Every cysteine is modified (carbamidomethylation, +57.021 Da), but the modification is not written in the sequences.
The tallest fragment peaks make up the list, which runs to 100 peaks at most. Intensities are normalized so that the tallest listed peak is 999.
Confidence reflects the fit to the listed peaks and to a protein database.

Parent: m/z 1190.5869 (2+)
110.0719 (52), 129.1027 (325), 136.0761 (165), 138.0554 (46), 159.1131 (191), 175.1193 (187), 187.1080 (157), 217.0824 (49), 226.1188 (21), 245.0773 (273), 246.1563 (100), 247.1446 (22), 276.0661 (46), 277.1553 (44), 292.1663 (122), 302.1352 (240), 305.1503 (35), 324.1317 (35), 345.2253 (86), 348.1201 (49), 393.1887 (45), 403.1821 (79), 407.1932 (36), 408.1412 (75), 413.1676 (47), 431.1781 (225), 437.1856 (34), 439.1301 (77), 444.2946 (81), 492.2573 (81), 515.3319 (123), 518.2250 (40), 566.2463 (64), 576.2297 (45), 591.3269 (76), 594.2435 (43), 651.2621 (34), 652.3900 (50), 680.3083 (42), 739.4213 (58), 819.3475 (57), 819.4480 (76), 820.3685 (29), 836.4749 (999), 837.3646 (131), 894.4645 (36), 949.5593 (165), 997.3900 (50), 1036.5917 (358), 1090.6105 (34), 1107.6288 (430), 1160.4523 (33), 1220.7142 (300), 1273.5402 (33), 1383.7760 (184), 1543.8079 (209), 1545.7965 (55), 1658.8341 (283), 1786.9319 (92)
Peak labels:
  110.0719 H immonium
  136.0761 Y immonium
  159.1131 a2+
  175.1193 y1+
  187.1080 b2+
  217.0824 int DE-CO
  245.0773 int DE
  246.1563 y2+
  276.0661 int DC
  277.1553 int YL
  292.1663 int YK
  302.1352 b3+
  345.2253 y3+
  393.1887 int PSHA
  403.1821 a4+
  407.1932 int YKD
  408.1412 int DEY
  413.1676 b4-H2O+
  431.1781 b4+
  437.1856 int CYL
  439.1301 int DCY
  444.2946 y4+
  492.2573 int PSHAV
  515.3319 y5+
  566.2463 a5+
  576.2297 b5-H2O+
  591.3269 int PSHAVV
  594.2435 b5+
  652.3900 y6+
  739.4213 y7+
  819.3475 b7-H2O+
  819.4480 y8-NH3+
  836.4749 y8+
  837.3646 b7+
  949.5593 y9+
  997.3900 b8+
  1036.5917 y10+
  1090.6105 y11-NH3+
  1107.6288 y11+
  1160.4523 b9+
  1220.7142 y12+
  1273.5402 b10+
  1383.7760 y13+
  1543.8079 y14+
  1658.8341 y15+
  1786.9319 y16+
Match: SVDEYKDCYLASIPSHAVVAR
P(correct): 99%
Modifications: only the fixed ones
Formula: C104H162N28O34S
Theoretical neutral mass: 2379.1529 Da
Precursor error: +2.7 ppm
Intensity explained: 89%
Bond coverage: 19 of 20
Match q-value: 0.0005
Neutral mass: 2379.159 Da
Residues the ladder does not order: S1-V2

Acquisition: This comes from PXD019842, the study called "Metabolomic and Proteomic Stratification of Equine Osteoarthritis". Source organism: Equus caballus. Conditions of this sample: material: synovial fluid; extract: native (no depletion). The proteins were cleaved with trypsin. Recorded on Q Exactive.